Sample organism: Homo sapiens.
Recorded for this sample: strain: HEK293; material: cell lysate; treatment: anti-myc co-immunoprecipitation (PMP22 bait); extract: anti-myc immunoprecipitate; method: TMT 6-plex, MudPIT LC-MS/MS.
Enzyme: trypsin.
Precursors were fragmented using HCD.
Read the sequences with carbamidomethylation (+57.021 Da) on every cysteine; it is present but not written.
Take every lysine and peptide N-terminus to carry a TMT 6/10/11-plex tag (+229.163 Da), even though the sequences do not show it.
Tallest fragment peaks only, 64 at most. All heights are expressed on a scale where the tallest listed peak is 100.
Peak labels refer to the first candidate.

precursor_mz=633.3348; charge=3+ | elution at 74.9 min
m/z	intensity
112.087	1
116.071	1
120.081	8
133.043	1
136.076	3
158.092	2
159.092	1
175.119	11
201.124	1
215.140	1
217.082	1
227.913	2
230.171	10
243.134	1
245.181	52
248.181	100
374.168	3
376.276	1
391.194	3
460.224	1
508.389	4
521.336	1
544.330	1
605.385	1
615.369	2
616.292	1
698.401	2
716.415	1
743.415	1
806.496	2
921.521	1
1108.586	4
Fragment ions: 175.12 y1, 544.33 b4, 615.37 b5, 716.42 b6, 158.09 y1-NH3, 698.40 b6-H2O, 112.09 immonium R-NH3, 120.08 immonium F, 230.17 tag ion
Leading candidate: SAGVATFVIQEEFDR (confidence 80%) or SAGVATFVLQEEFDR (confidence 10%)
Precursor neutral mass: 1896.983 Da